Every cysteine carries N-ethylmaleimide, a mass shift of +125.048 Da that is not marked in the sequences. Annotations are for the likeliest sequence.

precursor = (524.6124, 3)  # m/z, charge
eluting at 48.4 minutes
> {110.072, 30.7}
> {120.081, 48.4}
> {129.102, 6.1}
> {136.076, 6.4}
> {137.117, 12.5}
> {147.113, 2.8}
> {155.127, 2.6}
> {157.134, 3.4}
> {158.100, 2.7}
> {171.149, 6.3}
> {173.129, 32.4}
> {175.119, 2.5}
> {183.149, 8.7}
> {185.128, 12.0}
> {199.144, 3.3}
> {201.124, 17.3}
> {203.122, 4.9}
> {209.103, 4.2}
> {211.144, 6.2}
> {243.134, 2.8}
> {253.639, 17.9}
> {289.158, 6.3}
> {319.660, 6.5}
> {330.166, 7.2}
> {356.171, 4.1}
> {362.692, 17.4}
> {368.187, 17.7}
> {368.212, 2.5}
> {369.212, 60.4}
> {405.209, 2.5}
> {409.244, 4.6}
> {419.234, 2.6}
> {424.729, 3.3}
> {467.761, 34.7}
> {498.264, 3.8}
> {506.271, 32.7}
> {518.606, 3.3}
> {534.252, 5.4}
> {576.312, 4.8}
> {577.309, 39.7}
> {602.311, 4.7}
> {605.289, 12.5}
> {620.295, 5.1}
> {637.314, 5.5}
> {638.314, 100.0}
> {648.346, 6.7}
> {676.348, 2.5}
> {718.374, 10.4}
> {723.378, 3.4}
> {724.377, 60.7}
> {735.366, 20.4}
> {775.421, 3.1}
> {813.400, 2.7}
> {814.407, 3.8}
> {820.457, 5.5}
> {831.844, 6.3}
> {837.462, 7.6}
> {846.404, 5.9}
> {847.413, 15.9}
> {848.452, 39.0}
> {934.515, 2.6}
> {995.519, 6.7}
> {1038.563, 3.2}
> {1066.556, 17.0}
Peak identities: 110.072 -> immonium H, 120.081 -> immonium F, 183.149 -> int. PL-28, 185.128 -> y1, 209.103 -> int. AH, 211.144 -> int. PL, 243.134 -> int. LE, 253.639 -> y4^2, 289.158 -> y5^2, 319.660 -> b5^2, 356.171 -> int. FAH, 362.692 -> y6^2, 368.187 -> b6^2, 369.212 -> y3, 409.244 -> b3, 419.234 -> y7^2, 424.729 -> b7^2, 467.761 -> y8^2, 498.264 -> b8^2, 506.271 -> y4, 518.606 -> p-18^3, 577.309 -> y5, 602.311 -> b10^2, 638.314 -> b5, 724.377 -> y6, 735.366 -> b6, 820.457 -> a7, 837.462 -> y7, 848.452 -> b7, 934.515 -> y8, 995.519 -> b8, 1038.563 -> a9, 1066.556 -> b9
Match: R(+10)LENDPLFAHPSR(+10)
Assignment confidence: 99%
Modifications: a heavy SILAC label on R1 and a heavy SILAC label on R13 | Formula: C56[13C]12H106N14[15N]8O20 | Monoisotopic mass: 1570.8119 Da | Matched intensity: 75% | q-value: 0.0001 | Precursor neutral mass: 1570.815 Da

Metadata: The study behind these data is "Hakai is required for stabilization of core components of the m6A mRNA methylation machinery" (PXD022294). The material is from Drosophila melanogaster. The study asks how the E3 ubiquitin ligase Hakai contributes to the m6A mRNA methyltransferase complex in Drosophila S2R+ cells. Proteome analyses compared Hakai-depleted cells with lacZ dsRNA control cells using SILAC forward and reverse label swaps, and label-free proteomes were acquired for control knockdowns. Conditions of this sample: strain: S2R+; material: cells; silac mix: Hakai knockdown (heavy) vs lacZ control knockdown (light), forward. Cleavage enzyme: trypsin. Precursors were fragmented using HCD; instrument: Q Exactive Plus.